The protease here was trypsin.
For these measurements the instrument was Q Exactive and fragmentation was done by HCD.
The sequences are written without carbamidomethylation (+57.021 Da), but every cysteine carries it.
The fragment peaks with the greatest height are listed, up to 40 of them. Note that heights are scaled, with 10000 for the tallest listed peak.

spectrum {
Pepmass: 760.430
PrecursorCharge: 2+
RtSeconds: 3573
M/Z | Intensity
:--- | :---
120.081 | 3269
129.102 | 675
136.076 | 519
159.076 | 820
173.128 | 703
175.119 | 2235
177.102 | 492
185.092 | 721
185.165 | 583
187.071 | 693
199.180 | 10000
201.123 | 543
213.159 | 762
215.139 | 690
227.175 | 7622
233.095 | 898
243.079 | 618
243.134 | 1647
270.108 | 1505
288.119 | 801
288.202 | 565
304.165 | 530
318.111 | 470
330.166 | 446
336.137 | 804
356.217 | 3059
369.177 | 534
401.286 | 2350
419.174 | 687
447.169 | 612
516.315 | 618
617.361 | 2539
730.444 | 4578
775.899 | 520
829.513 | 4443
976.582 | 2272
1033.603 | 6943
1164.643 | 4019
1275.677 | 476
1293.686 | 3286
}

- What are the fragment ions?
  y(1) +R = 175.119, y(2) +I = 288.202, y(3) +I = 401.286, y(4) +D = 516.315, y(5) +T = 617.361, y(6) +I = 730.444, y(7) +V = 829.513, y(8) +F = 976.582, y(9) +G = 1033.603, y(10) +M = 1164.643, y(11) +E = 1293.686, b(2) +LL = 227.175, b(3) +E = 356.217, y(11)-H2O = 1275.677, a(2) = 199.180, internal VI-CO = 185.165, internal VI = 213.159, internal IT = 215.139, internal LE = 243.134, internal GFV = 304.165, internal EMG = 318.111, internal ITD = 330.166, internal MGF = 336.137, F immonium = 120.081

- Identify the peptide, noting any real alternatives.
  LLEMGFVITDIIR (confidence 99%)

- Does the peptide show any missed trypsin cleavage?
  Count: 0.

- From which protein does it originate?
  N(4)-bis(aminopropyl)spermidine synthase (bpsA, B5Y8E1, Coprothermobacter proteolyticus), residues 258 to 270.

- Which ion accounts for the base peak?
  For m/z 199.180, the assignment is a(2): the first 2 residues (LL), charge 1+, minus CO.